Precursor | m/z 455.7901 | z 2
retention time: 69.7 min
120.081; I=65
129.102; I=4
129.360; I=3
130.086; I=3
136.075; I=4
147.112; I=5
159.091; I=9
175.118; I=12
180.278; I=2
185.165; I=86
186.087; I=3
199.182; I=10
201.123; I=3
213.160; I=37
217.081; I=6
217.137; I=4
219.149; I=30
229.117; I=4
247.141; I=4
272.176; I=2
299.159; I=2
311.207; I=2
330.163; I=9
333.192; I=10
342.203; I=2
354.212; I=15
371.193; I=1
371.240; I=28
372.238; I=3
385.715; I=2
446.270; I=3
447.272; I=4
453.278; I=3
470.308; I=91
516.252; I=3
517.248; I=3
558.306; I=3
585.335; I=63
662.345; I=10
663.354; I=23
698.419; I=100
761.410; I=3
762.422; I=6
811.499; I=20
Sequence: VLLDVPVR (almost certain, 99%)
Modified residues: none
Molecular formula: C42H75N11O11
Precursor error: +1.0 ppm
Bonds covered: 6 of 7
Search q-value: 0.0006
Protein: Integrin alpha-IIb (ITGA2B, P08514)
Organism: Homo sapiens
Observed mass: 909.566 Da
Termini: one end was not made by the enzyme
Residues the ladder does not order: P6-V7
Peak assignments: 175.12 = y1 +R, 371.24 = y3 +PV, 470.31 = y4 +V, 585.34 = y5 +D, 698.42 = y6 +L, 811.50 = y7 +L, 213.16 = b2 +VL, 354.21 = y3-NH3, 453.28 = y4-NH3, 185.17 = a2, 447.27 = prec-NH3++, 201.12 = int(LD-CO), 229.12 = int(LD), 342.20 = int(LLD)

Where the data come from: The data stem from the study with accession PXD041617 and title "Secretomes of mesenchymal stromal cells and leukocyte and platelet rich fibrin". The sample was sourced from Homo sapiens. Cleavage enzyme: trypsin. Mass spectrometer: LTQ Orbitrap Elite. Fragmentation method: HCD.